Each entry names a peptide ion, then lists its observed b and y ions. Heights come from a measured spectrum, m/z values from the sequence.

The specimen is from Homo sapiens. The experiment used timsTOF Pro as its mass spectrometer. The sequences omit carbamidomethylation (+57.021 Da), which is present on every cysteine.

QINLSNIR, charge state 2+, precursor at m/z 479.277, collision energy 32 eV
1) 716.405:100 y6+
2) 489.278:76 y4+
3) 402.246:54 y3+
4) 288.203:36 y2+
5) 602.362:15 y5+
6) 829.489:8 y7+

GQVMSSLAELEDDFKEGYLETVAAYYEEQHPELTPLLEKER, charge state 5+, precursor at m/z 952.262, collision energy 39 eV
1) 1158.579:100 y19++
2) 674.383:79 y5+
3) 503.228:73 b5+
4) 416.196:68 b4+
5) 1087.542:65 y17++
6) 1324.747:65 y11+
7) 1258.637:58 y21++
8) 774.381:51 b8+
9) 1123.060:50 y18++
10) 1208.113:48 y20++
11) 1221.573:48 b22++
12) 1006.010:47 y16++
13) 884.520:42 y7+
14) 1172.038:42 b21++
15) 285.156:40 b3+

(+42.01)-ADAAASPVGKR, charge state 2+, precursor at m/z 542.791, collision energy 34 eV
1) 556.357:100 y5+
2) 643.389:97 y6+
3) 300.119:95 b3+
4) 229.082:93 b2+
5) 371.156:70 b4+
6) 714.426:69 y7+
7) 785.463:41 y8+
8) 856.500:28 y9+
9) 971.527:19 y10+
10) 442.193:18 b5+

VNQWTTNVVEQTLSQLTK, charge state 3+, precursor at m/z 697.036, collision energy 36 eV
1) 790.467:100 y7+
2) 629.304:68 b5+
3) 576.335:67 y5+
4) 528.257:62 b4+
5) 781.425:48 y14++
6) 689.419:43 y6+
7) 918.525:30 y8+
8) 1047.568:16 y9+